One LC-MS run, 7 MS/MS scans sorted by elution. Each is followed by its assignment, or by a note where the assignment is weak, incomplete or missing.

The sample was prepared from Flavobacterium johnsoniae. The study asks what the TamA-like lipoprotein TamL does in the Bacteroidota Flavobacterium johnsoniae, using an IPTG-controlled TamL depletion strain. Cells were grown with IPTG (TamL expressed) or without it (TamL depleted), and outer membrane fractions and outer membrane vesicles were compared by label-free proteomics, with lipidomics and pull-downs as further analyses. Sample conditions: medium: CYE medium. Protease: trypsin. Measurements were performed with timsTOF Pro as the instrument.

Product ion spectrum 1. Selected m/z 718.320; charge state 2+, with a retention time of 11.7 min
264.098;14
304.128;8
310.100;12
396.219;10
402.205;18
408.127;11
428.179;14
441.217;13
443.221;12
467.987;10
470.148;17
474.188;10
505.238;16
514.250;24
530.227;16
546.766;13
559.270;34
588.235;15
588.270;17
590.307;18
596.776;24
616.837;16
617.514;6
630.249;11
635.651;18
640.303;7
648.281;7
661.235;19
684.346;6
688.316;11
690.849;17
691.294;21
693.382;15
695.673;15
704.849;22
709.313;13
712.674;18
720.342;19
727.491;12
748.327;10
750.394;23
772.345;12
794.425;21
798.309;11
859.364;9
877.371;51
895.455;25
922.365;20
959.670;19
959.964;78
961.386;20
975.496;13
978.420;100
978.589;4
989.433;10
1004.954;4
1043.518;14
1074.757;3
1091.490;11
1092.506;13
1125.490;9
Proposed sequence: ENTLTETQNDDR
Certainty: high
Modifications: none; Bond coverage: 5 of 11; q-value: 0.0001
Fragment annotation:
264.098;14 <?>
304.128;8 <?>
310.100;12 <?>
396.219;10 <?>
402.205;18 <?>
408.127;11 <?>
428.179;14 <?>
441.217;13 <?>
443.221;12 <?>
467.987;10 <?>
470.148;17 <?>
474.188;10 <?>
505.238;16 <?>
514.250;24 <?>
530.227;16 <?>
546.766;13 <?>
559.270;34 <b5>
588.235;15 <?>
588.270;17 <y10-NH3^2>
590.307;18 <?>
596.776;24 <y10^2>
616.837;16 <?>
617.514;6 <?>
630.249;11 <y5-NH3>
635.651;18 <?>
640.303;7 <?>
648.281;7 <?>
661.235;19 <?>
684.346;6 <?>
688.316;11 <b6>
690.849;17 <?>
691.294;21 <?>
693.382;15 <?>
695.673;15 <?>
704.849;22 <?>
709.313;13 <precursor-H2O^2>
712.674;18 <?>
720.342;19 <?>
727.491;12 <?>
748.327;10 <y6>
750.394;23 <?>
772.345;12 <b7-NH3>
794.425;21 <?>
798.309;11 <?>
859.364;9 <y7-H2O>
877.371;51 <y7>
895.455;25 <?>
922.365;20 <?>
959.670;19 <?>
959.964;78 <?>
961.386;20 <y8-NH3>
975.496;13 <?>
978.420;100 <y8>
978.589;4 <?>
989.433;10 <?>
1004.954;4 <?>
1043.518;14 <?>
1074.757;3 <?>
1091.490;11 <y9>
1092.506;13 <?>
1125.490;9 <?>

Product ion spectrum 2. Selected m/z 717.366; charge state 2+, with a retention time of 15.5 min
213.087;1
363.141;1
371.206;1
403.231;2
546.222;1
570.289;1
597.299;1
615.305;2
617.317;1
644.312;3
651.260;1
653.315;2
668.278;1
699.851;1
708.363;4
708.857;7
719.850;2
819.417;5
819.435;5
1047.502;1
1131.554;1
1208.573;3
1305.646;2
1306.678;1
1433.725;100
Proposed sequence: KPYSELTPDQQK
Certainty: high
Modifications: none; Bond coverage: 5 of 11; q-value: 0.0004
Fragment annotation:
213.087;1 <?>
363.141;1 <?>
371.206;1 <b3-H2O>
403.231;2 <y3>
546.222;1 <?>
570.289;1 <?>
597.299;1 <y5-H2O>
615.305;2 <y5>
617.317;1 <?>
644.312;3 <b11^2>
651.260;1 <?>
653.315;2 <y11^2>
668.278;1 <?>
699.851;1 <?>
708.363;4 <precursor-H2O^2>
708.857;7 <precursor-NH3^2>
719.850;2 <?>
819.417;5 <b7>
819.435;5 <?>
1047.502;1 <?>
1131.554;1 <?>
1208.573;3 <y10>
1305.646;2 <y11>
1306.678;1 <?>
1433.725;100 <precursor>

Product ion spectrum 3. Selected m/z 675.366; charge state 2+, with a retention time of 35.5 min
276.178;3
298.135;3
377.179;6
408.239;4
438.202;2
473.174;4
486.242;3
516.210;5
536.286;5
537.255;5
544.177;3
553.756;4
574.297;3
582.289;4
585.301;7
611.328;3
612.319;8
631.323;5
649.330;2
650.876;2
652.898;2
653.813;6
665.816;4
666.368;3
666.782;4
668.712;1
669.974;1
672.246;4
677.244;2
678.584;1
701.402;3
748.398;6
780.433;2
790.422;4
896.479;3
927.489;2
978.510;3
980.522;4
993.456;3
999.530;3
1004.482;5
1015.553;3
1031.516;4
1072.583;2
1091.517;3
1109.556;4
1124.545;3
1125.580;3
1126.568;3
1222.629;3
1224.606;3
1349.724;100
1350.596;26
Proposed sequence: KPQTFVLSNGMK
Certainty: high
Modifications: none; Bond coverage: 5 of 11; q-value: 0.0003
Fragment annotation:
276.178;3 <?>
298.135;3 <?>
377.179;6 <?>
408.239;4 <?>
438.202;2 <?>
473.174;4 <?>
486.242;3 <?>
516.210;5 <?>
536.286;5 <?>
537.255;5 <?>
544.177;3 <?>
553.756;4 <?>
574.297;3 <?>
582.289;4 <?>
585.301;7 <b5-NH3>
611.328;3 <y11^2>
612.319;8 <?>
631.323;5 <y6-H2O>
649.330;2 <y6>
650.876;2 <?>
652.898;2 <?>
653.813;6 <?>
665.816;4 <?>
666.368;3 <precursor-H2O^2>
666.782;4 <?>
668.712;1 <?>
669.974;1 <?>
672.246;4 <?>
677.244;2 <?>
678.584;1 <?>
701.402;3 <b6>
748.398;6 <y7>
780.433;2 <?>
790.422;4 <?>
896.479;3 <?>
927.489;2 <?>
978.510;3 <y9-H2O>
980.522;4 <?>
993.456;3 <?>
999.530;3 <?>
1004.482;5 <?>
1015.553;3 <b9>
1031.516;4 <?>
1072.583;2 <b10>
1091.517;3 <?>
1109.556;4 <?>
1124.545;3 <?>
1125.580;3 <?>
1126.568;3 <?>
1222.629;3 <?>
1224.606;3 <?>
1349.724;100 <precursor>
1350.596;26 <?>

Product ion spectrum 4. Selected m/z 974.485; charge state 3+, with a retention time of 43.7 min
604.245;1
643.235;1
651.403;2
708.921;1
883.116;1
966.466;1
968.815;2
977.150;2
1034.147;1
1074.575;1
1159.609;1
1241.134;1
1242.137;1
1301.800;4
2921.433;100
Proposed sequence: NYYYGDDDEGSIIDPSRPKPVPAKPK
Certainty: low
Fragment annotation:
604.245;1 <b4>
643.235;1 <?>
651.403;2 <y12^2>
708.921;1 <y13^2>
883.116;1 <?>
966.466;1 <?>
968.815;2 <precursor-NH3^3>
977.150;2 <?>
1034.147;1 <?>
1074.575;1 <?>
1159.609;1 <y22^2>
1241.134;1 <y23^2>
1242.137;1 <?>
1301.800;4 <y12>
2921.433;100 <precursor>

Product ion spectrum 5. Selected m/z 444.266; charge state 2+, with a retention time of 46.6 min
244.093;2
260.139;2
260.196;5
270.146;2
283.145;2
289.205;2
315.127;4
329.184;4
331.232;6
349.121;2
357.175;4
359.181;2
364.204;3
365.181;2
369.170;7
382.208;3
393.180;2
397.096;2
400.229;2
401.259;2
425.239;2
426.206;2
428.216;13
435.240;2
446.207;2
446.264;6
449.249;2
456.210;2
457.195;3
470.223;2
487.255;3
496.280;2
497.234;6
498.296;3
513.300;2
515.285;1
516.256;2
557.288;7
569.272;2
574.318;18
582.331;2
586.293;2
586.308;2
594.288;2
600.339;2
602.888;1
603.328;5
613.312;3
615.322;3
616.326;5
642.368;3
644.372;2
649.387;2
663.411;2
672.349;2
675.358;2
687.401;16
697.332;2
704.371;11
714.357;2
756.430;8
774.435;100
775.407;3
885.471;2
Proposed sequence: ISIQDAIK
Certainty: very high
Modifications: none; Bond coverage: 6 of 7; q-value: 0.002
Fragment annotation:
244.093;2 <int QD>
260.139;2 <?>
260.196;5 <y2>
270.146;2 <?>
283.145;2 <?>
289.205;2 <?>
315.127;4 <int QDA>
329.184;4 <int SIQ>
331.232;6 <y3>
349.121;2 <?>
357.175;4 <int IQD>
359.181;2 <?>
364.204;3 <?>
365.181;2 <?>
369.170;7 <?>
382.208;3 <?>
393.180;2 <?>
397.096;2 <?>
400.229;2 <?>
401.259;2 <?>
425.239;2 <b4-NH3>
426.206;2 <?>
428.216;13 <int IQDA>
435.240;2 <?>
446.207;2 <?>
446.264;6 <y4>
449.249;2 <?>
456.210;2 <?>
457.195;3 <?>
470.223;2 <?>
487.255;3 <?>
496.280;2 <?>
497.234;6 <?>
498.296;3 <?>
513.300;2 <?>
515.285;1 <?>
516.256;2 <?>
557.288;7 <b5>
569.272;2 <?>
574.318;18 <y5>
582.331;2 <?>
586.293;2 <?>
586.308;2 <?>
594.288;2 <?>
600.339;2 <?>
602.888;1 <?>
603.328;5 <?>
613.312;3 <?>
615.322;3 <?>
616.326;5 <?>
642.368;3 <?>
644.372;2 <?>
649.387;2 <?>
663.411;2 <?>
672.349;2 <?>
675.358;2 <?>
687.401;16 <y6>
697.332;2 <?>
704.371;11 <?>
714.357;2 <?>
756.430;8 <y7-H2O>
774.435;100 <y7>
775.407;3 <?>
885.471;2 <?>

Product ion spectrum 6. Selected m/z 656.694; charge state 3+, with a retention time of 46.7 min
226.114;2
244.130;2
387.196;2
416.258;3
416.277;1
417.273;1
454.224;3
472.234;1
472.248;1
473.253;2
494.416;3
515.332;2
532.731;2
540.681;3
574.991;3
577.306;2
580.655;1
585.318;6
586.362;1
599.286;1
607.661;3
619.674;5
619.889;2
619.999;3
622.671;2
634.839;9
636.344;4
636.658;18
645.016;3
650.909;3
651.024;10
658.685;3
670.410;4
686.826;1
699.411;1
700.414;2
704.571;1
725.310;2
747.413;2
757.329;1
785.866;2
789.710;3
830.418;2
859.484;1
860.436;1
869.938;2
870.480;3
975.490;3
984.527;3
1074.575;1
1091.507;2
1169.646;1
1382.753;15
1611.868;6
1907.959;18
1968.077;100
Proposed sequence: IDKDIITPDKENAVALGR
Certainty: low
Close rivals: LDKDIITPDKENAVALGR (low)
Fragment annotation (best match):
226.114;2 <?>
244.130;2 <?>
387.196;2 <?>
416.258;3 <y4>
416.277;1 <?>
417.273;1 <?>
454.224;3 <b4-H2O>
472.234;1 <b4>
472.248;1 <?>
473.253;2 <?>
494.416;3 <?>
515.332;2 <y5>
532.731;2 <?>
540.681;3 <?>
574.991;3 <?>
577.306;2 <?>
580.655;1 <y16^3>
585.318;6 <b5>
586.362;1 <y6>
599.286;1 <?>
607.661;3 <?>
619.674;5 <?>
619.889;2 <?>
619.999;3 <?>
622.671;2 <?>
634.839;9 <b11^2>
636.344;4 <?>
636.658;18 <?>
645.016;3 <?>
650.909;3 <?>
651.024;10 <precursor-NH3^3>
658.685;3 <?>
670.410;4 <?>
686.826;1 <?>
699.411;1 <?>
700.414;2 <y7>
704.571;1 <?>
725.310;2 <?>
747.413;2 <?>
757.329;1 <?>
785.866;2 <?>
789.710;3 <?>
830.418;2 <?>
859.484;1 <?>
860.436;1 <?>
869.938;2 <?>
870.480;3 <y16^2>
975.490;3 <?>
984.527;3 <?>
1074.575;1 <?>
1091.507;2 <?>
1169.646;1 <y11>
1382.753;15 <?>
1611.868;6 <y15>
1907.959;18 <?>
1968.077;100 <precursor>

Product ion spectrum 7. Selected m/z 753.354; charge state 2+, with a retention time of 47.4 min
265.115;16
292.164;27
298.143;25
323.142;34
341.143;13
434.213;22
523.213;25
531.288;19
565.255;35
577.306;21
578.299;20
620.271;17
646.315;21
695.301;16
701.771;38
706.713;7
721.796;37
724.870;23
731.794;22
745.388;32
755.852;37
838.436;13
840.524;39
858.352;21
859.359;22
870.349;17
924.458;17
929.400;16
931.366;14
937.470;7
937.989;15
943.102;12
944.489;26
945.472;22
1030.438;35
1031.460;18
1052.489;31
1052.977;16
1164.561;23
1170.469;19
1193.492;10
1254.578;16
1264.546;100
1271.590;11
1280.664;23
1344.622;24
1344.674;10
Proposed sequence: LQAYTAYGFDDNK
Certainty: high
Modifications: none; Bond coverage: 6 of 12; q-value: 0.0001
Fragment annotation:
265.115;16 <?>
292.164;27 <?>
298.143;25 <?>
323.142;34 <?>
341.143;13 <?>
434.213;22 <?>
523.213;25 <?>
531.288;19 <?>
565.255;35 <?>
577.306;21 <b5>
578.299;20 <?>
620.271;17 <y5-H2O>
646.315;21 <?>
695.301;16 <y6>
701.771;38 <?>
706.713;7 <?>
721.796;37 <?>
724.870;23 <?>
731.794;22 <?>
745.388;32 <?>
755.852;37 <?>
838.436;13 <?>
840.524;39 <?>
858.352;21 <y7>
859.359;22 <y7 13C>
870.349;17 <?>
924.458;17 <?>
929.400;16 <y8>
931.366;14 <?>
937.470;7 <?>
937.989;15 <?>
943.102;12 <?>
944.489;26 <?>
945.472;22 <?>
1030.438;35 <y9>
1031.460;18 <?>
1052.489;31 <?>
1052.977;16 <?>
1164.561;23 <?>
1170.469;19 <?>
1193.492;10 <y10>
1254.578;16 <?>
1264.546;100 <y11>
1271.590;11 <?>
1280.664;23 <?>
1344.622;24 <?>
1344.674;10 <?>